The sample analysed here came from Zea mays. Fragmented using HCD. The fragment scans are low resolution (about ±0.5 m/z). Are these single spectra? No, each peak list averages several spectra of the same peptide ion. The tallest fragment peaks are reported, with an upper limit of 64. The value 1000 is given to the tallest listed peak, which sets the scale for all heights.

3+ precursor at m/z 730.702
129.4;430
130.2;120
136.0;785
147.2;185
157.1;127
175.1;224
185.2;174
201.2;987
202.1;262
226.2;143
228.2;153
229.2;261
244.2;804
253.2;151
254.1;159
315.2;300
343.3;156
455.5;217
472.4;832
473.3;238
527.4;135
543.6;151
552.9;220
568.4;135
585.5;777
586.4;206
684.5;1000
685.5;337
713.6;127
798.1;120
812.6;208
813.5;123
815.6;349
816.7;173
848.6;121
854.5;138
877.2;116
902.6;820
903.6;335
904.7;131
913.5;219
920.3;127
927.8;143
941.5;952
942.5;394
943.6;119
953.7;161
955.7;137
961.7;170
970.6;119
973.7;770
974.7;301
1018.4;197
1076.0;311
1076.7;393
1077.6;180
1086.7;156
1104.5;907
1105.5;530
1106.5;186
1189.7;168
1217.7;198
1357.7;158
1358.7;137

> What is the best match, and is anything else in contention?
YRESFEEYIASMVLPSLR - 0.99

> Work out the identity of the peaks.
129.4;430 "?"
130.2;120 "?"
136.0;785 "imm. Y"
147.2;185 "?"
157.1;127 "?"
175.1;224 "y1+"
185.2;174 "?"
201.2;987 "?"
202.1;262 "?"
226.2;143 "?"
228.2;153 "?"
229.2;261 "?"
244.2;804 "?"
253.2;151 "?"
254.1;159 "?"
315.2;300 "?"
343.3;156 "?"
455.5;217 "?"
472.4;832 "y4+"
473.3;238 "y4+ isotope"
527.4;135 "?"
543.6;151 "?"
552.9;220 "b8++"
568.4;135 "y5-NH3+"
585.5;777 "y5+"
586.4;206 "y5+ isotope"
684.5;1000 "y6+"
685.5;337 "y6+ isotope"
713.6;127 "?"
798.1;120 "?"
812.6;208 "?"
813.5;123 "?"
815.6;349 "y7+"
816.7;173 "y7+ isotope"
848.6;121 "?"
854.5;138 "?"
877.2;116 "?"
902.6;820 "y8+"
903.6;335 "y8+ isotope"
904.7;131 "?"
913.5;219 "a7+"
920.3;127 "?"
927.8;143 "?"
941.5;952 "b7+"
942.5;394 "b7+ isotope"
943.6;119 "?"
953.7;161 "?"
955.7;137 "?"
961.7;170 "?"
970.6;119 "?"
973.7;770 "y9+"
974.7;301 "y9+ isotope"
1018.4;197 "?"
1076.0;311 "?"
1076.7;393 "?"
1077.6;180 "?"
1086.7;156 "y10+"
1104.5;907 "b8+"
1105.5;530 "b8+ isotope"
1106.5;186 "?"
1189.7;168 "?"
1217.7;198 "b9+"
1357.7;158 "b11-H2O+"
1358.7;137 "b11-H2O+ isotope"

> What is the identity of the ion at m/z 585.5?
Identity of m/z 585.5: y5+ - the last 5 residues (LPSLR), charge 1+.